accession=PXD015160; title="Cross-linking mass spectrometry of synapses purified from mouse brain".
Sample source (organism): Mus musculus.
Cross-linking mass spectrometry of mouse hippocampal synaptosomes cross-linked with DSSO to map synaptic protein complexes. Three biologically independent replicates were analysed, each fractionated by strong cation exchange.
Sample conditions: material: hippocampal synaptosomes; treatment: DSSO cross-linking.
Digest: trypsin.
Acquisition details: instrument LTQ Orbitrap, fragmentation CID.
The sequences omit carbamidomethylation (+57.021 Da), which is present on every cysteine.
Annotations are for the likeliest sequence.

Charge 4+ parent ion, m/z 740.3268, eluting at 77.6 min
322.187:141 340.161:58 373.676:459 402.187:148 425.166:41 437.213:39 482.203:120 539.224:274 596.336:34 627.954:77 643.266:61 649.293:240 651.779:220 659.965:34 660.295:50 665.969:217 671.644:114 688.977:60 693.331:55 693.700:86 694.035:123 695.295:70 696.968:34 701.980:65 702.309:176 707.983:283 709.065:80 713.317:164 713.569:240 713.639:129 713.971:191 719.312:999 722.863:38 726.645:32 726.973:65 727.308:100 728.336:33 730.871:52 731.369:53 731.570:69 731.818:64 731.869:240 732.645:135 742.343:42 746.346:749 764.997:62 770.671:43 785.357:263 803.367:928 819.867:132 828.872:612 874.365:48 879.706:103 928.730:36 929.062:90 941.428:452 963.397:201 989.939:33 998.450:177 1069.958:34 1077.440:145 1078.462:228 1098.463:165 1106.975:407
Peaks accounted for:
* 322.19 = y2 +FR
* 437.21 = y3 +D
* 649.29 = y5 +PD
* 746.35 = y6 +P
* 373.68 = y6^2+
* 803.37 = y7 +G
* 402.19 = y7^2+
* 963.40 = y8 +C
* 482.20 = y8^2+
* 1077.44 = y9 +N
* 539.22 = y9^2+
* 651.78 = y11^2+ +PQ
* 695.30 = y12^2+ +S
* 785.36 = b14^2+
* 828.87 = b15^2+ +S
* 941.43 = b17^2+ +PQ
* 627.95 = b17^3+
* 998.45 = b18^2+ +N
* 665.97 = b18^3+
* 1078.46 = b19^2+ +C
* 719.31 = b19^3+
* 1106.98 = b20^2+ +G
* 770.67 = b21^3+ +P
* 879.71 = b24^3+ +PDD
* 928.73 = b25^3+ +F
* 728.34 = y6-H2O
* 643.27 = y11-NH3^2+
* 819.87 = b15-H2O^2+
* 989.94 = b18-NH3^2+
* 1069.96 = b19-NH3^2+
* 1098.46 = b20-NH3^2+
* 340.16 = internal PQN
* 425.17 = internal PPDD
* 929.06 = b25^3+ iso1
Sequence: RIFSGGDQSFSHYSSPQNCGPPDDFR, probable, 90%
Elemental formula: C127H180N38O43S | Error: -0.2 ppm | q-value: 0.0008 | From protein: Probable E3 ubiquitin-protein ligase HERC4 (Herc4, Q6PAV2) | Position in protein: 366-391 | Protein's organism: Mus musculus | Observed mass: 2957.278 Da